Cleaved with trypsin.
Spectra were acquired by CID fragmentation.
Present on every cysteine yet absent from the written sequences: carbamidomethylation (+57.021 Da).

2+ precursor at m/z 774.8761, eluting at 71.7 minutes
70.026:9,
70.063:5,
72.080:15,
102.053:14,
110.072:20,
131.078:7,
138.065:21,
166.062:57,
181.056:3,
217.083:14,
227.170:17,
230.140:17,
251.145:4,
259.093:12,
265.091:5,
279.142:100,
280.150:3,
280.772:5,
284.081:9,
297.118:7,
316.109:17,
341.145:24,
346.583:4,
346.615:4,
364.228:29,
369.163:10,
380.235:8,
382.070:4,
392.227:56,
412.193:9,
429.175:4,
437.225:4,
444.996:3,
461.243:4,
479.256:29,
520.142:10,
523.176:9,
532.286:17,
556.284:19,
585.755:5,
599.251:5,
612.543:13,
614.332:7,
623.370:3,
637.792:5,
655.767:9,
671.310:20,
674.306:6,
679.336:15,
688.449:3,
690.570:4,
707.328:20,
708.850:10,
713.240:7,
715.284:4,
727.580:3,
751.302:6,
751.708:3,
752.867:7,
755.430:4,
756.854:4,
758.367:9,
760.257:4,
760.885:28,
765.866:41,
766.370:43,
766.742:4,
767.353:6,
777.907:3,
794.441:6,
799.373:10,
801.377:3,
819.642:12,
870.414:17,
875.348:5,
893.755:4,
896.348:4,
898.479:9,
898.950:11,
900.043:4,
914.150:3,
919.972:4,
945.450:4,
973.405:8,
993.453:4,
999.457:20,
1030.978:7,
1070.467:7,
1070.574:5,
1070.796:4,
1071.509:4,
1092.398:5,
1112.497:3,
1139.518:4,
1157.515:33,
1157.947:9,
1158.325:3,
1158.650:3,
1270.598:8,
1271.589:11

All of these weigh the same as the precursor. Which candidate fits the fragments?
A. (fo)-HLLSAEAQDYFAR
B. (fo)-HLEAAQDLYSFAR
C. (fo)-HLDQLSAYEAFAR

A.

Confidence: probable
Fragment annotation:
279.142,b2
166.062,b1
392.227,b3
766.370,precursor-NH3(2+)
765.866,precursor-H2O(2+)
1157.515,y10
364.228,a3
479.256,b4
138.065,a1
671.310,y5
110.072,Imm-H
999.457,y8
556.284,y4
870.414,y7
532.286,b5-H2O
679.336,b6
799.373,y6
1270.598,y11
1070.467,y9
993.453,b9
461.243,b4-H2O
1139.518,b10-NH3
251.145,a2